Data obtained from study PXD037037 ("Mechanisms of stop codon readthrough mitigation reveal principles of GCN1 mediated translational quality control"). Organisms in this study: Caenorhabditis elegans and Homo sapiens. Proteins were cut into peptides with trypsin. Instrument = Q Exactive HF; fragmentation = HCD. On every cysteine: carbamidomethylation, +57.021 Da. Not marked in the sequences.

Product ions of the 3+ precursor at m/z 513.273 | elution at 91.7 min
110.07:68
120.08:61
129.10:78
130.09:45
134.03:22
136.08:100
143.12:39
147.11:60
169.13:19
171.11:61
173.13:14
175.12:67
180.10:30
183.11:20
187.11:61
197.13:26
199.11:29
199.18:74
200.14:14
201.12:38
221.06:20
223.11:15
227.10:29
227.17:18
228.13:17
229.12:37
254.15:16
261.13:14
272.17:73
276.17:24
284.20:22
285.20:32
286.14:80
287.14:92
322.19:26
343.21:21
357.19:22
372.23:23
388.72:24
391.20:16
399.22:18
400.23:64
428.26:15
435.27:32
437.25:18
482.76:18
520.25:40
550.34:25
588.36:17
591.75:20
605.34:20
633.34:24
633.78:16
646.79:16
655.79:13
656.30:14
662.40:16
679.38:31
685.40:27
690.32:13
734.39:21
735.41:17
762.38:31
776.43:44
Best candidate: RAEYLEPEIVYR
Conf.: secure, 99%
Molecular formula: C70H108N18O21
Explained intensity: 22%
Bond coverage: 8 of 11
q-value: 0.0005
Organism: Caenorhabditis elegans
Observed mass: 1536.797 Da
What each peak is: 136.08 is Y immonium | 175.12 is y1 | 357.19 is b3 | 388.72 is y6^2 | 437.25 is y3 | 520.25 is b4 | 550.34 is y4 | 605.34 is a5 | 633.34 is b5 | 679.38 is y5 | 734.39 is a6 | 762.38 is b6 | 776.43 is y6